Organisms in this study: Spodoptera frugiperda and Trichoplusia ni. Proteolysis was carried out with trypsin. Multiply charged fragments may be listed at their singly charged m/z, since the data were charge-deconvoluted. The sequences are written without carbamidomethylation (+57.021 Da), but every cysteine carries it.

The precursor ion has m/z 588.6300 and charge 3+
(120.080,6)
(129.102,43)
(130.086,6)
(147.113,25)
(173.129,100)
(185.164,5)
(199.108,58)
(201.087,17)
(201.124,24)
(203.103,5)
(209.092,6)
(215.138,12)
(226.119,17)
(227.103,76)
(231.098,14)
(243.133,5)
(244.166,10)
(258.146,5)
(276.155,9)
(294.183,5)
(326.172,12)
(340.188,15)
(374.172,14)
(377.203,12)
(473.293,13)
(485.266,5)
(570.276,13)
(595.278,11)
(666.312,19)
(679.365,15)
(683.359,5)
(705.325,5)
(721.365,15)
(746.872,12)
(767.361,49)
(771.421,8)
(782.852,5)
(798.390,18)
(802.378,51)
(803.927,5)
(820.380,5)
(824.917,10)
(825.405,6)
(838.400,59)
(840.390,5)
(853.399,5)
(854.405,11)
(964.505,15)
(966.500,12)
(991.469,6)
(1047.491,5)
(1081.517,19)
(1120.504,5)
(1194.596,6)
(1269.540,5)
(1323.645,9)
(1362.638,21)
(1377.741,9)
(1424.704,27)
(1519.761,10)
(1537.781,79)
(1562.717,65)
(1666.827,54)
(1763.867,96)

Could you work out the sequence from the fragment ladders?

The precursor's neutral mass is 1762.868 Da, given m/z 588.6300 and charge 3+.

Reading from the C-terminal end, the y series starts at water plus a proton (19.018):
y1 147.113: +128.095 = K
y2 276.155: +129.042 = E
y3 377.203: +101.048 = T
y5 595.278: +218.075 = a gap, perhaps A + M(+15.99), or M + S
y6 666.312: +71.034 = A
y7 767.361: +101.049 = T
y8 838.400: +71.039 = A
y9 966.500: +128.100 = K
y10 1081.517: +115.017 = D
y11 1194.596: +113.079 = L/I
y12 1323.645: +129.049 = E
y13 1424.704: +101.059 = T
y14 1537.781: +113.077 = L/I
y15 1666.827: +129.046 = E
Final y -> MH+: 97.05 = P

b ions read from the N-terminal end; the starting point is a proton (1.007):
b2 227.103: +226.096 = a gap, perhaps E + P
b3 340.188: +113.085 = L/I
b5 570.276: +230.088 = a gap, perhaps E + T
b6 683.359: +113.083 = L/I
b7 798.390: +115.031 = D

Reading, N- to C-terminus: PELTELDKATA[218.075 Da]TEK (unresolved stretches are given as masses). I and L are not distinguished.

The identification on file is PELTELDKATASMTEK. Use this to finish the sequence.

218.075 Da is SM, whose residues add up to 218.073.
The whole peptide comes to 1762.866 Da, against 1762.868 measured.

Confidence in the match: firm
Assigned peaks:
1763.867 → parent
1537.781 → y(14)
227.103 → b(2)
838.400 → y(8)
199.108 → a(2)
1666.827 → y(15)
767.361 → y(7)
129.102 → y(1)-H2O
1424.704 → y(13)
147.113 → y(1)
1081.517 → y(10)
666.312 → y(6)
798.390 → b(7)
340.188 → b(3)
231.098 → TE internal
570.276 → b(5)
215.138 → LT internal
377.203 → y(3)
966.500 → y(9)
595.278 → y(5)
1519.761 → y(14)-H2O
824.917 → y(15)-H2O 2+
276.155 → y(2)
1323.645 → y(12)
130.086 → y(1)-NH3
825.405 → y(15)-NH3 2+
209.092 → b(2)-H2O
1194.596 → y(11)
243.133 → EL internal
258.146 → y(2)-H2O
683.359 → b(6)
203.103 → TE-CO internal
820.380 → y(8)-H2O